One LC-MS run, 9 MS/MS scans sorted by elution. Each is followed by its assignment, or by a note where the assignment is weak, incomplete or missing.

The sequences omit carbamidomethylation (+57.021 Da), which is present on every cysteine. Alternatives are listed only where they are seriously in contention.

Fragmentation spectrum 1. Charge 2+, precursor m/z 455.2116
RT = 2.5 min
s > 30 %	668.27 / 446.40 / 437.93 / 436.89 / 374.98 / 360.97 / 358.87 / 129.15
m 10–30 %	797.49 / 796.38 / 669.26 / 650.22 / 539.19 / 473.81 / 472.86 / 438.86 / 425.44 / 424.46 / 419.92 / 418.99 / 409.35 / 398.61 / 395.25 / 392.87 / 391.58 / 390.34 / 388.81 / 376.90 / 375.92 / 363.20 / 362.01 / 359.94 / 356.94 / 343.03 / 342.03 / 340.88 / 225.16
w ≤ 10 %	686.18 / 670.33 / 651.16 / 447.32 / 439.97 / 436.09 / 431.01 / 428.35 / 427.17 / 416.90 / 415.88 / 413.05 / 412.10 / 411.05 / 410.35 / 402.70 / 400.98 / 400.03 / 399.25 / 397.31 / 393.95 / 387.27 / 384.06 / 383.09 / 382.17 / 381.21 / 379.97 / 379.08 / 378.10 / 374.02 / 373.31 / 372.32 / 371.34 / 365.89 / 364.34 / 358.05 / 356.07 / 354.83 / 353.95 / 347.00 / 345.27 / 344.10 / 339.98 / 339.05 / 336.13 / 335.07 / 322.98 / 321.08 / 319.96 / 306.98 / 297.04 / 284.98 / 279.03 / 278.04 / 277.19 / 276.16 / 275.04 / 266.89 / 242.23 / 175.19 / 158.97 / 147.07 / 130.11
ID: QIECTMK
Reliability: likely, 65%
Assigned peaks: y1-H2O at 129.15, y1 at 147.07, b2-NH3 at 225.16, b2 at 242.23, b3 at 371.34, y3 at 379.08, precursor-H2O^2 at 446.40, y4 at 539.19, y5-H2O at 650.22, y5 at 668.27, y5 isotope at 669.26

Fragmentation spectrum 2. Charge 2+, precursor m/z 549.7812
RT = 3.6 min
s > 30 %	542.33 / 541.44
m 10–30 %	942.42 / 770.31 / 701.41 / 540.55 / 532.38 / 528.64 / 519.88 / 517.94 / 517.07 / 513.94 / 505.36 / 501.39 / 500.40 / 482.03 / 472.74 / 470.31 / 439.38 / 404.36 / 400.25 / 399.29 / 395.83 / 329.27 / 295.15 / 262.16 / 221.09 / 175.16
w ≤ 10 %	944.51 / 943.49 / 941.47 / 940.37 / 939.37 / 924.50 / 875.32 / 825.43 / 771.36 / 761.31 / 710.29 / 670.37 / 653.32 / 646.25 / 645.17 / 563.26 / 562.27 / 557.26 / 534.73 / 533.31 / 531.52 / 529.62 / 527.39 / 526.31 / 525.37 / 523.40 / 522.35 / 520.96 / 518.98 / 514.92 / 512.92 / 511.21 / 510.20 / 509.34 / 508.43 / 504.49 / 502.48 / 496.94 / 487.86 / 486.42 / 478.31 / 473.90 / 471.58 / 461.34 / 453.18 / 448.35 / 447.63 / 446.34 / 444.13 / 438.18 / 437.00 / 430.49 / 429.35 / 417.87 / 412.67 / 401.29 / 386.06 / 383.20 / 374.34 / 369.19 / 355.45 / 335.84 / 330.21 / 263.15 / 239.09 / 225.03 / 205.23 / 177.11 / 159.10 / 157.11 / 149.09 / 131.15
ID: GFSHQGRPGR
Reliability: near certain, 99%
PTMs: none
Monoisotopic mass: 1097.5479 Da
Precursor error: -0.0 ppm
Assigned peaks: y1-H2O at 157.11, y1 at 175.16, a2 at 177.11, b2 at 205.23, y3 at 329.27, y7^2 at 404.36, b4 at 429.35, y5-NH3 at 525.37, y5 at 542.33, b5 at 557.26, y6-NH3 at 653.32, y6 at 670.37, b7 at 770.31, b7 isotope at 771.36, b9 at 924.50

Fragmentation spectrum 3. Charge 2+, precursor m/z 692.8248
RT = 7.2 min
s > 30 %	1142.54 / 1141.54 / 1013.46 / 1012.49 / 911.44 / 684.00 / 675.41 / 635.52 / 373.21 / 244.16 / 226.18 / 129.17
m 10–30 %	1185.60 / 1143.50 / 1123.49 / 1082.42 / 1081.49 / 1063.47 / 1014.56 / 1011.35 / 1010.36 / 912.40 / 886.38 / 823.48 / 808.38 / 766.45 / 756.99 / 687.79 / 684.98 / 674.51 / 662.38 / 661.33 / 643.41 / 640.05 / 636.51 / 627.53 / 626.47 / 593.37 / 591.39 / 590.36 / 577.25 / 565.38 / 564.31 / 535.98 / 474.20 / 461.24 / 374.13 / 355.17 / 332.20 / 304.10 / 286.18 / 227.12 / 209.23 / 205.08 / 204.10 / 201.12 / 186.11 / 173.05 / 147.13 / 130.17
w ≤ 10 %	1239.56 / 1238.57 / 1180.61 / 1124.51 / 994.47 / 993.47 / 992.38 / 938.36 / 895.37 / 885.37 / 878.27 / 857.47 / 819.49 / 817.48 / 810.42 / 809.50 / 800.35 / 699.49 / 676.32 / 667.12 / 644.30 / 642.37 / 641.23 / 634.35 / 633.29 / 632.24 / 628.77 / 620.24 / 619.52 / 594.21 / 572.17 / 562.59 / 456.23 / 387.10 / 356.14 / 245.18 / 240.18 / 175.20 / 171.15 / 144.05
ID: none found

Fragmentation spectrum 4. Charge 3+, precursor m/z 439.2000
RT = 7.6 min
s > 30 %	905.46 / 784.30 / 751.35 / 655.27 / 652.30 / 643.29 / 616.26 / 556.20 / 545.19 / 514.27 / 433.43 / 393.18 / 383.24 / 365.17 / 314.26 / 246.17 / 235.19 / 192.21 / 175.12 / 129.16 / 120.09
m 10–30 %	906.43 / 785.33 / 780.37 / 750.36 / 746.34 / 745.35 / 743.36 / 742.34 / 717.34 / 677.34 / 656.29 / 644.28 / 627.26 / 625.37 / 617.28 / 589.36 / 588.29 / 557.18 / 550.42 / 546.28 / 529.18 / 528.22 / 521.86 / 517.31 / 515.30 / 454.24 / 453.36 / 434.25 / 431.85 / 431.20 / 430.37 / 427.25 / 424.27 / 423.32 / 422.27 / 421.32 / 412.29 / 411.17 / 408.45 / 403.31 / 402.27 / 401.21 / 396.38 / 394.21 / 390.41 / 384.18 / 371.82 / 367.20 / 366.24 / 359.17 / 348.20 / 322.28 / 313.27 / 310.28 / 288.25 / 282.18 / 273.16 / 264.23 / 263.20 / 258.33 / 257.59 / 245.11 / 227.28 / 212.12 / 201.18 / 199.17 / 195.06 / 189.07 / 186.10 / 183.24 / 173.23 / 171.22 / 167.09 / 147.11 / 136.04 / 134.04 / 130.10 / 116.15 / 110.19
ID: ESGHYVEMHAR
Reliability: near certain, 99%
PTMs: none
Monoisotopic mass: 1314.5775 Da
Precursor error: +0.5 ppm
Assigned peaks: imm. H at 110.19, imm. Y at 136.04, y1 at 175.12, a2 at 189.07, y3^2 at 192.21, y2 at 246.17, y5^2 at 322.28, y3-H2O at 365.17, y6^2 at 371.82, y3 at 383.24, y3 isotope at 384.18, b4 at 411.17, precursor-H2O^3 at 433.43, y7^2 at 453.36, y4 at 514.27, y4 isotope at 515.30, y8^2 at 521.86, y9^2 at 550.42, y5 at 643.29, y5 isotope at 644.28, y6 at 742.34, y6 isotope at 743.36, y7 at 905.46, y7 isotope at 906.43

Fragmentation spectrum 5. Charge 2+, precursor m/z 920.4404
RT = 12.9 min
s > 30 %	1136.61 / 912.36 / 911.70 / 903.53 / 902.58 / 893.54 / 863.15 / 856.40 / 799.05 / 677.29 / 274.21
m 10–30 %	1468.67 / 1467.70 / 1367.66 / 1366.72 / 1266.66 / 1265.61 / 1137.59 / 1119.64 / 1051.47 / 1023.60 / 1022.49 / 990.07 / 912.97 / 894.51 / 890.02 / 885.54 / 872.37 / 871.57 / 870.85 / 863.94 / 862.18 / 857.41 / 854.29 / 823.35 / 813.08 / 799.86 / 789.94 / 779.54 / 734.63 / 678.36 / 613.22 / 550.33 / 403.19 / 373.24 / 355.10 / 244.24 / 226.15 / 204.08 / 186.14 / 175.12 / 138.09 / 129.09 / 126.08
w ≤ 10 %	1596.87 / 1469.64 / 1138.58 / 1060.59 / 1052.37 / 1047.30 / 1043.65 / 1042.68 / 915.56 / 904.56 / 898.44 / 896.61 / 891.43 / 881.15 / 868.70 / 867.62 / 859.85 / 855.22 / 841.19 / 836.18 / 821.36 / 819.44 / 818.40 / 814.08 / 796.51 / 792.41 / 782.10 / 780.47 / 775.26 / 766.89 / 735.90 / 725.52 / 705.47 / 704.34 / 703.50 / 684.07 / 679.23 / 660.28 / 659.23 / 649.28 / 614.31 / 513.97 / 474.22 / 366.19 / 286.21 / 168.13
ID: DKETTENENTKFEVR
Reliability: near certain, 99%
PTMs: none
Monoisotopic mass: 1838.8646 Da
Precursor error: +0.9 ppm
Assigned peaks: y1 at 175.12, b2-H2O at 226.15, b2 at 244.24, y2 at 274.21, b3-H2O at 355.10, b3 at 373.24, y3 at 403.19, b4 at 474.22, y4 at 550.33, y11^2 at 684.07, b6 at 704.34, y12-H2O^2 at 725.52, y12^2 at 734.63, y6 at 779.54, y6 isotope at 780.47, y13^2 at 799.05, b7 at 818.40, y14^2 at 863.15, y7 at 893.54, y7 isotope at 894.51, precursor-H2O^2 at 911.70, precursor-NH3^2 at 912.36, y8 at 1022.49, y8 isotope at 1023.60, y9 at 1136.61, y9 isotope at 1137.59, y10 at 1265.61, y10 isotope at 1266.66, y11 at 1366.72, y11 isotope at 1367.66, y12 at 1467.70, y12 isotope at 1468.67, y13 at 1596.87

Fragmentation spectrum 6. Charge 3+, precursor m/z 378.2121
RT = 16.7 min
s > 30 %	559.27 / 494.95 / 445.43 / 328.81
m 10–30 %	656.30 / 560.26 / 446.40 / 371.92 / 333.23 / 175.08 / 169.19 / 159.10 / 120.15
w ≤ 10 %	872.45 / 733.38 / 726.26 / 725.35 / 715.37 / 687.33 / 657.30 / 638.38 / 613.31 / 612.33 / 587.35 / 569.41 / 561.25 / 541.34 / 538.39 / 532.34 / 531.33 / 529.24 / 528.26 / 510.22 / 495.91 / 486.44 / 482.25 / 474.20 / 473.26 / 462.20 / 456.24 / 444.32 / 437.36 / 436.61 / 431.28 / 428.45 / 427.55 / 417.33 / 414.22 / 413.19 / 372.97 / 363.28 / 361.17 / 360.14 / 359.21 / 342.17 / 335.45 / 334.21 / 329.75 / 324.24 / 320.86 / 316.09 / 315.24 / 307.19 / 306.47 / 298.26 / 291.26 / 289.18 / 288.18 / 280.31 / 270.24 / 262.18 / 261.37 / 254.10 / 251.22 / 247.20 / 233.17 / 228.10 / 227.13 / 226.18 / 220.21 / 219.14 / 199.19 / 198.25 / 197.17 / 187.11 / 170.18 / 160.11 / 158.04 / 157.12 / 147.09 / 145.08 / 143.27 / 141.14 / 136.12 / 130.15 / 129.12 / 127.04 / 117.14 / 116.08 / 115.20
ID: GSVFLRNPSR
Reliability: near certain, 99%
PTMs: none
Monoisotopic mass: 1131.6149 Da
Precursor error: -0.4 ppm
Assigned peaks: imm. F at 120.15, b2 at 145.08, y1 at 175.08, y2 at 262.18, y3 at 359.21, y3 isotope at 360.14, y6^2 at 371.92, b8^2 or y7-H2O^2 at 436.61, y7^2 at 445.43, y4 at 473.26, y4 isotope at 474.20, y8^2 at 494.95, y5-NH3 at 612.33, y5-NH3 isotope at 613.31

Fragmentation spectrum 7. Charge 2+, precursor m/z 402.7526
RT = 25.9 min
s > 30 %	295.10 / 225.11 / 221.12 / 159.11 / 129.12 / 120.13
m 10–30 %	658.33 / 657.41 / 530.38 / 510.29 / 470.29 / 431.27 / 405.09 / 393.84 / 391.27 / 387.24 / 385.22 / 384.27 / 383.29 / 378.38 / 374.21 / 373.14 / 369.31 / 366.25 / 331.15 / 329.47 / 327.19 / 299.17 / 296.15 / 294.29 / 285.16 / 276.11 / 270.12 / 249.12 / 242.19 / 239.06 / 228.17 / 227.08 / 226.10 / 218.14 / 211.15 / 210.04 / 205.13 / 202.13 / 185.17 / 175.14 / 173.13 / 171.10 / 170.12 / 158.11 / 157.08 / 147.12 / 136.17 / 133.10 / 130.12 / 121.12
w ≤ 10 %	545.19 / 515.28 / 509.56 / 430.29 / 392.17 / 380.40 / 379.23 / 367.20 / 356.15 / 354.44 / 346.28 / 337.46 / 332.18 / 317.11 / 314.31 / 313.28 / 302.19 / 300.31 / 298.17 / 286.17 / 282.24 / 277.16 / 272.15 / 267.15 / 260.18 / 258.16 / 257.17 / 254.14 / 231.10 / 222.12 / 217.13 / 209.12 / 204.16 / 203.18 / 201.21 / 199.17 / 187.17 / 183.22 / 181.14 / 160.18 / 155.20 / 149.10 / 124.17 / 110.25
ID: FGAVVIAK
Reliability: very likely, 85%
PTMs: none
Monoisotopic mass: 803.4905 Da
Precursor error: +0.2 ppm
Assigned peaks: y1-H2O at 129.12, y1 at 147.12, b2 at 205.13, y2 at 218.14, b3 at 276.11, y3 at 331.15, precursor-H2O^2 at 393.84, y4 at 430.29, y7 at 657.41, b7 at 658.33

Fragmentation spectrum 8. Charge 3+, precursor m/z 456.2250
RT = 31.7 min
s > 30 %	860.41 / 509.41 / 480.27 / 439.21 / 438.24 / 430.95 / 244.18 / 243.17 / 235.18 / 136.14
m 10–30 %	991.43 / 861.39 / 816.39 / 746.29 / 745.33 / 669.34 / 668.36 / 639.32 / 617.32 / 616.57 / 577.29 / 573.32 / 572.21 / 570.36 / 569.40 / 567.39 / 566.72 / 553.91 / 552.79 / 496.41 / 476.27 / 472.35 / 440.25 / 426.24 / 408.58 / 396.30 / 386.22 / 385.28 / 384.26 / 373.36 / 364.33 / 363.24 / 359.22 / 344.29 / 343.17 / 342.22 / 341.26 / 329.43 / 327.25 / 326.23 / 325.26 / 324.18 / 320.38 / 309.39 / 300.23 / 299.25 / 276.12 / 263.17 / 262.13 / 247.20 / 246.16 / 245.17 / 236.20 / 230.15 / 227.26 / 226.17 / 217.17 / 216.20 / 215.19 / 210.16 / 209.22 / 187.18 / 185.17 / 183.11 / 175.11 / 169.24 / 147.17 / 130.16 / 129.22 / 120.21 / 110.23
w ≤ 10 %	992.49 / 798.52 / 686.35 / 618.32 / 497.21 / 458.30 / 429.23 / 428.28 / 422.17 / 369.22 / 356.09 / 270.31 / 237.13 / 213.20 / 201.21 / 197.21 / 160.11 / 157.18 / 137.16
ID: YVLMDGAHGTFR
Reliability: near certain, 99%
PTMs: none
Monoisotopic mass: 1365.6500 Da
Precursor error: +2.3 ppm
Assigned peaks: imm. H at 110.23, imm. F at 120.21, imm. Y at 136.14, y1 at 175.11, a2 at 235.18, b2 at 263.17, y7^2 at 373.36, y8^2 at 430.95, y4 at 480.27, y9^2 at 496.41, y10^2 at 552.79, y5 at 617.32, y5 isotope at 618.32, y7 at 745.33, y7 isotope at 746.29, y8 at 860.41, y8 isotope at 861.39, y9 at 991.43, y9 isotope at 992.49

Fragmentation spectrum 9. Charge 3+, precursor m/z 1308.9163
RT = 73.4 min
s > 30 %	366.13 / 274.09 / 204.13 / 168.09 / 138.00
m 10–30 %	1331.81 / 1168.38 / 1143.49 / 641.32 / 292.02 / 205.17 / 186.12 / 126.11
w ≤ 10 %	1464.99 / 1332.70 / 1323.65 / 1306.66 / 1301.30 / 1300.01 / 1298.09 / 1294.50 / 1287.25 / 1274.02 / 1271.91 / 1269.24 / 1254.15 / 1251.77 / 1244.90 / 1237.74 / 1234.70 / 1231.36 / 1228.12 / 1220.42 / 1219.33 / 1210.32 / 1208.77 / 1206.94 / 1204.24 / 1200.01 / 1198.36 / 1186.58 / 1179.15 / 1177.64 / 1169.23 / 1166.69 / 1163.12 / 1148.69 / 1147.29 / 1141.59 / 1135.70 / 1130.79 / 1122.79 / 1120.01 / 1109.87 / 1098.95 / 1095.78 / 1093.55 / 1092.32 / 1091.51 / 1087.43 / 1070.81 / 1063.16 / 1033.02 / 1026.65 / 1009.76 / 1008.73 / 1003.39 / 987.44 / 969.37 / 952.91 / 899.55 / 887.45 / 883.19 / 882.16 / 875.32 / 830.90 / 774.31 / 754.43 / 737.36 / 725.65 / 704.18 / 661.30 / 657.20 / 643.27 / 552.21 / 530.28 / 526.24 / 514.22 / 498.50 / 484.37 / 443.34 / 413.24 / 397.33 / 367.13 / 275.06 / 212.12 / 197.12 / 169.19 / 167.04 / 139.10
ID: EAMETVILTCDPETPDTSYQWWMNGQSLPMTHR
Reliability: very likely, 90%
PTMs: only the fixed ones
Monoisotopic mass: 3923.7263 Da
Precursor error: +0.2 ppm
Assigned peaks: y3 at 413.24, y5 at 641.32, b6 at 661.30, y6 at 754.43, b8 at 887.45, y9 at 1026.65, b10 at 1148.69, y19^2 at 1168.38, y11 at 1271.91, y22^2 at 1331.81

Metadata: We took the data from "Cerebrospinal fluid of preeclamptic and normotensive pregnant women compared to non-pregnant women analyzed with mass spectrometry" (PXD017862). Material from Homo sapiens was analysed. The study asks whether pregnancy-related proteins in cerebrospinal fluid are associated with preeclampsia. CSF collected at spinal anesthesia from preeclamptic women, normotensive pregnant women and non-pregnant women was compared by label-free proteomics. Sample conditions: material: cerebrospinal fluid; clinical group: preeclampsia. Proteins were cut into peptides with trypsin. The measurements were made on Orbitrap Fusion Lumos. Fragment masses are of low resolution, good to about 0.5 m/z.